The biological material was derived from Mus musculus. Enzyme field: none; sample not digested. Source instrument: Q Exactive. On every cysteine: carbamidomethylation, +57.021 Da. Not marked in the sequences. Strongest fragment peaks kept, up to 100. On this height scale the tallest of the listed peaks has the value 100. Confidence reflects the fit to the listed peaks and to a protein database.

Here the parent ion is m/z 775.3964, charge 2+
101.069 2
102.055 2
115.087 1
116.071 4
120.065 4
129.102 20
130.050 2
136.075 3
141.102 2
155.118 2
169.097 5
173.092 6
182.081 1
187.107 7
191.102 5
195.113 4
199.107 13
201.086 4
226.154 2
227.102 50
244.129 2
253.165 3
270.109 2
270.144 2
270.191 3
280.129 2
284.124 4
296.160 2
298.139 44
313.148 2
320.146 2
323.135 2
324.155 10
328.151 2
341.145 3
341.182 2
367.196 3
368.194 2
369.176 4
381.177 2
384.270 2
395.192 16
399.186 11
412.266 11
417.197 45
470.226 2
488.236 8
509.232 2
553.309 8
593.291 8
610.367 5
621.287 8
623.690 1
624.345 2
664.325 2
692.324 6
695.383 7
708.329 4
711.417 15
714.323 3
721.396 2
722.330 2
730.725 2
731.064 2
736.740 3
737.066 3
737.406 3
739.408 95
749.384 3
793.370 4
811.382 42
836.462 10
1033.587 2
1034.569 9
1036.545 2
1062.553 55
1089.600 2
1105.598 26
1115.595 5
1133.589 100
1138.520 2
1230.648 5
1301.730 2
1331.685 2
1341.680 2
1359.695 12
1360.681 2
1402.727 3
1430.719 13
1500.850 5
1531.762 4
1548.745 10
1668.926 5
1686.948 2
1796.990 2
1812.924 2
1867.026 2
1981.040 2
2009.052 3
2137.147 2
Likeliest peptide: IRAAPTEPPEAPEAT 0.99
Modifications: none; Calculated mass: 1548.7784 Da; Explained intensity: 79%; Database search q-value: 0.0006; From protein: Triokinase/FMN cyclase (Tkfc, Q8VC30); Residues: 350-364; Organism: Mus musculus; Order not shown by the fragments: I1-R2, P5-T6, P9-E10
Identified fragments: 120.065: y1, 191.102: y2, 320.146: y3, 417.197: y4, 488.236: y5, 714.323: y7, 811.382: y8, 1138.520: y11, 270.191: b2, 412.266: b4, 610.367: b6, 739.408: b7, 836.462: b8, 1062.553: b10, 1133.589: b11, 1230.648: b12, 1359.695: b13, 1430.719: b14, 102.055: y1-H2O, 173.092: y2-H2O, 399.186: y4-H2O, 470.226: y5-H2O, 793.370: y8-H2O, 253.165: b2-NH3, 721.396: b7-H2O, 1115.595: b11-H2O, 1341.680: b13-H2O, 384.270: a4, 711.417: a7, 1105.598: a11, 1331.685: a13, 1402.727: a14, 141.102: int AP-CO, 169.097: int AP, 195.113: int PP, 199.107: int PT, 201.086: int EA, 227.102: int EP, 270.144: int APT, 280.129: int PEA-H2O, 298.139: int PEA, 324.155: int EPP, 328.151: int PTE, 341.182: int AAPT, 369.176: int APEA, 395.192: int PPEA, 621.287: int PPEAPE